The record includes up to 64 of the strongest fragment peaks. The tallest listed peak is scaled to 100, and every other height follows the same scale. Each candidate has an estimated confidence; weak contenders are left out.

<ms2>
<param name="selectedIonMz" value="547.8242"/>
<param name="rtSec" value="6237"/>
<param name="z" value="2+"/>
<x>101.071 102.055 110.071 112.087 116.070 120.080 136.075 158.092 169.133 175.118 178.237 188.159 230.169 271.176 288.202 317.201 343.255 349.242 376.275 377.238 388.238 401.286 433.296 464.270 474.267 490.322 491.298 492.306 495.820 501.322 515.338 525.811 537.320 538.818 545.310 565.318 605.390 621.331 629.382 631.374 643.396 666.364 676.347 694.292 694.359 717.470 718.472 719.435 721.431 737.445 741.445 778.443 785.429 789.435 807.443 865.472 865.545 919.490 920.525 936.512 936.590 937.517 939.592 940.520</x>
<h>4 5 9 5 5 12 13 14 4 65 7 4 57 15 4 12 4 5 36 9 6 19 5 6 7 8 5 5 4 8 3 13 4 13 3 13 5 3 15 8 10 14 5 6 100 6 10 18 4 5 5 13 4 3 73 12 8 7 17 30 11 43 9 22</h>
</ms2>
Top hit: (+229.16)-SFTELLR [almost certain, 99%]
Formula: C47[13C]4H84N11[15N]O14
Calculated monoisotopic mass: 1093.6334 Da
Precursor mass error: +0.4 ppm
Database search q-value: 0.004
Source protein: Glycine N-methyltransferase (GNMT, A0ABI8AG15)
Specificity: one end was not made by the enzyme
Marked peaks:
y1: 175.118
y2: 288.202
y3: 401.286
y5: 631.374
y6: 778.443
b1: 317.201
b2: 464.270
b3: 565.318
b4: 694.359
b5: 807.443
b6: 920.525
y1-NH3: 158.092
y2-NH3: 271.176
b4-H2O: 676.347
b5-H2O: 789.435
a3: 537.320
a4: 666.364
precursor-H2O++: 538.818
imm. E: 102.055
imm. R-NH3: 112.087
imm. F: 120.080
cleaved tag: 230.169

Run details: The sample was prepared from Felis catus. The sample: material: kidney cortex. The proteins underwent trypsin digestion. Spectra were acquired on Orbitrap Fusion Lumos.